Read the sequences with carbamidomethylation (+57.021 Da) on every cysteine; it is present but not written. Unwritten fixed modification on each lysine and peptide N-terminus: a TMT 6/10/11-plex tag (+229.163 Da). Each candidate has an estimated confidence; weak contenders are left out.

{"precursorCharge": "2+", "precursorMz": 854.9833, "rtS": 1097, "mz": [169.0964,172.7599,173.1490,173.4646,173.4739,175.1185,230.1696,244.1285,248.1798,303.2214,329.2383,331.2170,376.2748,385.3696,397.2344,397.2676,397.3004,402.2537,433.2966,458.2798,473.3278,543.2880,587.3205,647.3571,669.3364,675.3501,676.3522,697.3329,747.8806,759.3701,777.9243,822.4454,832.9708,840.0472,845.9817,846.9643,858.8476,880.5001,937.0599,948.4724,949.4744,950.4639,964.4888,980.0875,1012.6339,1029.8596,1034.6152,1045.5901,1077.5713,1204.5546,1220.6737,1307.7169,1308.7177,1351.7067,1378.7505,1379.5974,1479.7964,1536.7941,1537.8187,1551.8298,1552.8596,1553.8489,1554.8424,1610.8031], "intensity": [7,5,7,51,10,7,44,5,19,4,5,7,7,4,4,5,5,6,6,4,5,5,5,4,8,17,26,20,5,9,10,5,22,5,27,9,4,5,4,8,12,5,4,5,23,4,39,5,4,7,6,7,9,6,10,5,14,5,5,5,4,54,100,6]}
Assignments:
  376.27 y1+
  433.30 y2+
  1012.63 y8+
  1220.67 y10+
  1307.72 y11+
  1378.75 y12+
  331.22 b1+
  402.25 b2+
  697.33 b5+
  964.49 b8+
  1077.57 b9+
  303.22 a1+
  669.34 a5+
  845.98 precursor-H2O++
  230.17 cleaved tag
  1308.72 y11+ iso1
Suggested sequence: TASGEPGLLAQGK, carrying a sodium ion in place of a proton (+21.982 Da) at an undetermined site
Estimated confidence: 0.90
Other possibilities: -
From protein: Indoleamine 2,3-dioxygenase-like protein (CTHT_0051700, G0SDG5)
Species: Chaetomium thermophilum
Neutral mass: 1707.952 Da

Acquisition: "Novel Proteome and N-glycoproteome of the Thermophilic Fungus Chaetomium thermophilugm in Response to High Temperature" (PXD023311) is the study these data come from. The sample under study is from Thermochaetoides thermophila. Conditions of this sample: strain: CGMCC 3.17990; material: mycelium; medium: CCM medium; time: 3 days growth; temperature: 30, 50 and 55 °C mixed in one TMT set; fraction: 4. Digestion enzyme: trypsin. MS/MS on Q Exactive Plus, fragmentation by HCD.